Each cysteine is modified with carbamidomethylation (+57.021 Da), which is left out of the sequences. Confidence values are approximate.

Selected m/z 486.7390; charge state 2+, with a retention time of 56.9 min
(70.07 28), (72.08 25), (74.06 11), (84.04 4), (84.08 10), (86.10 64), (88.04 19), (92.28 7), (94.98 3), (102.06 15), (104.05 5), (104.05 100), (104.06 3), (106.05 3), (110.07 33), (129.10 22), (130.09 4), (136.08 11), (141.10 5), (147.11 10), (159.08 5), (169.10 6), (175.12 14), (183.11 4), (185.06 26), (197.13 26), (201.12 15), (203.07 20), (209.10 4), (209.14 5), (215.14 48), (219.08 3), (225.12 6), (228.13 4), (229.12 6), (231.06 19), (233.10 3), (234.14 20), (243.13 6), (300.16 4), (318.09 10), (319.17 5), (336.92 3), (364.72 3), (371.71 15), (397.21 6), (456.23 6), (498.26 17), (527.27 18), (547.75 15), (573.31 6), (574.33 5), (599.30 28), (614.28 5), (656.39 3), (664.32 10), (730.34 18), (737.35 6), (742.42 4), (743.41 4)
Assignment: ELMTTYSK, 99%
Modified residues: none
Chemical formula: C42H69N9O15S
Precursor error: +0.1 ppm
Intensity explained: 50%
Bond coverage: 6 of 7
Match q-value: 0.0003
From protein: 60S acidic ribosomal protein P0 (THAPSDRAFT_25812, B8CG46)
Order not shown by the fragments: E1-L2
Explained peaks:
(70.07 28) n/a, (72.08 25) n/a, (74.06 11) imm(T), (84.04 4) imm(E-H2O), (84.08 10) imm(K-NH3), (86.10 64) imm(L/I), (88.04 19) n/a, (92.28 7) n/a, (94.98 3) n/a, (102.06 15) a1, (104.05 5) n/a, (104.05 100) imm(M), (104.06 3) n/a, (106.05 3) n/a, (110.07 33) n/a, (129.10 22) y1-H2O, (130.09 4) y1-NH3, (136.08 11) imm(Y), (141.10 5) n/a, (147.11 10) y1, (159.08 5) n/a, (169.10 6) n/a, (175.12 14) n/a, (183.11 4) n/a, (185.06 26) n/a, (197.13 26) n/a, (201.12 15) n/a, (203.07 20) n/a, (209.10 4) n/a, (209.14 5) n/a, (215.14 48) a2, (219.08 3) n/a, (225.12 6) b2-H2O, (228.13 4) n/a, (229.12 6) n/a, (231.06 19) n/a, (233.10 3) int(MT), (234.14 20) y2, (243.13 6) b2, (300.16 4) y5++, (318.09 10) n/a, (319.17 5) n/a, (336.92 3) n/a, (364.72 3) n/a, (371.71 15) n/a, (397.21 6) y3, (456.23 6) n/a, (498.26 17) y4, (527.27 18) n/a, (547.75 15) n/a, (573.31 6) n/a, (574.33 5) n/a, (599.30 28) y5, (614.28 5) n/a, (656.39 3) n/a, (664.32 10) n/a, (730.34 18) y6, (737.35 6) n/a, (742.42 4) n/a, (743.41 4) n/a

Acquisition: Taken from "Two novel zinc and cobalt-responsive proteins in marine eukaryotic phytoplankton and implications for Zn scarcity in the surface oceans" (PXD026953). The sample: organism: Thalassiosira pseudonana; strain: CCMP1335; material: whole cells; treatment: zinc added (no cobalt); time: log phase; medium: EDTA-buffered trace metal seawater medium. Protease for the digest: trypsin. Instrument: Q Exactive.